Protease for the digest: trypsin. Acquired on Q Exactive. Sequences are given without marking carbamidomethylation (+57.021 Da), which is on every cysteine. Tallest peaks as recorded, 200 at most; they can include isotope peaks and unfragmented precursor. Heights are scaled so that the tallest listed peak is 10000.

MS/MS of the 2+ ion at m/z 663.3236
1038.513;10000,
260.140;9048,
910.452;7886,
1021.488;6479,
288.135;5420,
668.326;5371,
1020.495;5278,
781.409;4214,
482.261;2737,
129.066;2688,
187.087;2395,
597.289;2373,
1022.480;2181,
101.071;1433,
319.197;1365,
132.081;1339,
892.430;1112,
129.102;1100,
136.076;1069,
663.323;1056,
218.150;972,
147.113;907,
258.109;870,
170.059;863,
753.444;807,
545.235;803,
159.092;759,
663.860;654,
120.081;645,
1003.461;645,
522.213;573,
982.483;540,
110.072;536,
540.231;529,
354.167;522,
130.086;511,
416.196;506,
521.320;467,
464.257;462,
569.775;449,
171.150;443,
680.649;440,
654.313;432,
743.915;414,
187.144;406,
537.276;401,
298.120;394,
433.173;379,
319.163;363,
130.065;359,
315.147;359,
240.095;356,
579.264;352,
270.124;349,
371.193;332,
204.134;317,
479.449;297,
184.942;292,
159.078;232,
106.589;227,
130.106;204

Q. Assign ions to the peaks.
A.
147.113 y1
218.150 y2
319.197 y3
482.261 y4
597.289 y5
668.326 y6
781.409 y7
910.452 y8
1038.513 y9
288.135 b2
416.196 b3
545.235 b4
129.102 y1-H2O
130.086 y1-NH3
1020.495 y9-H2O
1021.488 y9-NH3
270.124 b2-H2O
260.140 a2
654.313 precursor-H2O²⁺
663.323 precursor²⁺
258.109 int. QE
315.147 int. WQ
371.193 int. QEL
101.071 imm. Q
136.076 imm. Y
159.092 imm. W
130.106 y1-H2O M+1

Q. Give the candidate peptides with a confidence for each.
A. TWQELADYTAK (prob. 99%)